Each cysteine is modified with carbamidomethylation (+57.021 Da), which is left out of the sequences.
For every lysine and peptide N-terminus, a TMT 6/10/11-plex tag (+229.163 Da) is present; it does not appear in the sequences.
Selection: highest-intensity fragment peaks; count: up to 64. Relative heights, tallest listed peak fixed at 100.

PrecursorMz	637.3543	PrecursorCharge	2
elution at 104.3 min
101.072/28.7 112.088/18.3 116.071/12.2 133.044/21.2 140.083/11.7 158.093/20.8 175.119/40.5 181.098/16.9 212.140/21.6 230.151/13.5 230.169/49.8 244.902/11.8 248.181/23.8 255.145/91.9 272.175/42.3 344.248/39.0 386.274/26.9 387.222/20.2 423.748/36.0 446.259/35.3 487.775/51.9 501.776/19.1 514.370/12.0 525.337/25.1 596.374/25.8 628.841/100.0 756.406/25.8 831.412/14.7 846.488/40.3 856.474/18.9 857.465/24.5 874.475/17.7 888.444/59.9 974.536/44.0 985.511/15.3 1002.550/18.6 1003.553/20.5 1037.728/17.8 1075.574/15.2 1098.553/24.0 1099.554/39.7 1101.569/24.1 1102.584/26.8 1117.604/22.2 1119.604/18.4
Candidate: RGVACTQPR
Probability correct: 98%
Alternative assignments: nothing close
Modifications: only the fixed ones
Calculated monoisotopic mass: 1272.6924 Da
Explained intensity: 57%
Bond coverage: 6 of 8
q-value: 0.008
Order taken from the database: V3-C5
Marked peaks:
101.07  imm. Q
112.09  imm. R-NH3
133.04  imm. C(cam)
158.09  y1-NH3
175.12  y1
255.15  y2-NH3
272.18  y2
386.27  b1
387.22  b5 2+
501.78  b7 2+
514.37  a3
525.34  b3-NH3
596.37  b4-NH3
628.84  precursor-NH3 2+
756.41  b5-NH3
831.41  y7
846.49  a6
856.47  b6-H2O
857.47  b6-NH3
874.48  b6
888.44  y8
985.51  b7-NH3
1002.55  b7
1003.55  b7 M+1

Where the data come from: Sample organism: Mus musculus. Sample conditions: strain: C3H/10T1/2; material: cell lysate; extract: 4xS1m aptamer RNA pulldown, RNase A eluate. Proteins were subjected to digestion with trypsin. The mass spectrometer used was LTQ Orbitrap Elite, with HCD as the fragmentation method.